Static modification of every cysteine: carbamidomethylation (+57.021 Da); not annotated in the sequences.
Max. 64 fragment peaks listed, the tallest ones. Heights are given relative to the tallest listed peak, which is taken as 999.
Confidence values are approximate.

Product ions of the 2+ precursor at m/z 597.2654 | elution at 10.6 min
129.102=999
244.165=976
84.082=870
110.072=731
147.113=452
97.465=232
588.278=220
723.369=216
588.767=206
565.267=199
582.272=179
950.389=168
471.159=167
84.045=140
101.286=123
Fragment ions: {"147.113": "y1 +K", "244.165": "y2 +P", "723.369": "y6", "471.159": "b4", "129.102": "y1-18", "565.267": "precursor-64^2", "84.045": "immonium E-18", "84.082": "immonium K-17", "110.072": "immonium H"}
Leading candidate: M(ox)EGHSQYTPK
Posterior probability: 0.90
Modifications: oxidation on M1
Elemental formula: C50H76N14O18S
Monoisotopic mass: 1192.5183 Da
Precursor mass error: -1.7 ppm
Share of listed intensity explained: 81%
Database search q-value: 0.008
Observed mass: 1192.516 Da

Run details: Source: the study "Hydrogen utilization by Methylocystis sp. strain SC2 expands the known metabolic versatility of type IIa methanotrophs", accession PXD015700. The sample material stems from Methylocystis hydrogenophila. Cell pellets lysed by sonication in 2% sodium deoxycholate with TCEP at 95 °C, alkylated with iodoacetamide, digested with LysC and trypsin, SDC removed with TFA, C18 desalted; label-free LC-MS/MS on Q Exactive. Recorded for this sample: strain: SC2; material: cells. The sample was digested using trypsin. Analysis was carried out on Q Exactive.